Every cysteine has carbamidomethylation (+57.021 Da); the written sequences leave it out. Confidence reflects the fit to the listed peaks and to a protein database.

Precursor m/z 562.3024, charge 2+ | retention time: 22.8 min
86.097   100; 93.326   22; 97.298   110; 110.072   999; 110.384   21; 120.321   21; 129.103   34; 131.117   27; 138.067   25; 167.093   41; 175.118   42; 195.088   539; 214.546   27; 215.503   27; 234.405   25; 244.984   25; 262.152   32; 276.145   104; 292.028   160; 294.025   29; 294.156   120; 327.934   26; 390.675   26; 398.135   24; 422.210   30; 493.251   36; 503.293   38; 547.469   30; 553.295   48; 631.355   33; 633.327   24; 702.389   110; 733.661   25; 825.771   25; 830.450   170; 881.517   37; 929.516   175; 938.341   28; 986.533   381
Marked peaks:
y1+ +R: 175.118
y5+: 702.389
y7+ +NI: 929.516
y8+ +G: 986.533
b2+ +HG: 195.088
b4+ +NI: 422.210
a2+: 167.093
precursor-H2O++: 553.295
immonium L/I: 86.097
immonium H: 110.072
Peptide matches:
  HGNIEERLR	0.90
PTMs: none; Elemental formula: C46H78N18O15; Monoisotopic mass: 1122.5894 Da; Explained intensity: 65%

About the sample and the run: Digest: trypsin. The instrument used was Q Exactive.